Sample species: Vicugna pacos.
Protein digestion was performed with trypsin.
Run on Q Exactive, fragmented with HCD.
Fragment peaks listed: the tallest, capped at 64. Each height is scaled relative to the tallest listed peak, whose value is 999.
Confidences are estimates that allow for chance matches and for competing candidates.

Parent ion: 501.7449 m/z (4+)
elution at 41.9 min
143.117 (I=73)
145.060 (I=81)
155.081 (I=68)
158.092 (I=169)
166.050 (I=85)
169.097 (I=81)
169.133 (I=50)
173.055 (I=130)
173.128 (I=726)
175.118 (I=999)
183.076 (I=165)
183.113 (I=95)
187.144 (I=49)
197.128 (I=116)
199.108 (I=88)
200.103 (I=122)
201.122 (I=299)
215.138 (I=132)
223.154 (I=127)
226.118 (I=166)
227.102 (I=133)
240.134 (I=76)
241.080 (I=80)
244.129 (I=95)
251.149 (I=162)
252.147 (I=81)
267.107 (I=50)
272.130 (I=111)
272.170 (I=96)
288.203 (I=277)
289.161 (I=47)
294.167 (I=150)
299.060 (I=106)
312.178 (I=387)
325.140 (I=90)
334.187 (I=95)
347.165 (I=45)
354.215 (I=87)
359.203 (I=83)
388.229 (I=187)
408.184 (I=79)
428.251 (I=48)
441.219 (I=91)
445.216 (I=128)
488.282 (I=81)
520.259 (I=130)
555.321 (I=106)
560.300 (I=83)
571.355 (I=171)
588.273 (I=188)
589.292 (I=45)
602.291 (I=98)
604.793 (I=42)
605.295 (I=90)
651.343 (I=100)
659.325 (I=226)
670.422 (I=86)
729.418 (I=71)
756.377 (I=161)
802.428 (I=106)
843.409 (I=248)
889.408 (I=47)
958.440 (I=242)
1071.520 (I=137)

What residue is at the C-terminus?
Arginine, symbol R.

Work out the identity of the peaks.
a2 = 145.060 | y1-NH3 = 158.092 | b2 = 173.055 | y1 = 175.118 | a3 = 244.129 | y2-H2O = 294.167 | y2 = 312.178 | int PVH = 334.187 | y3 = 441.219 | y10^2+ = 604.793 | y5 = 659.325 | y6 = 756.377 | y7 = 843.409 | y8 = 958.440 | y9 = 1071.520

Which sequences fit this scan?
DGVAQEPVHLDSPAFEHR (confidence 99%)

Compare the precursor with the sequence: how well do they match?
By calculation the m/z is 501.7447, which means an error of +0.4 ppm.

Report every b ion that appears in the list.
b2.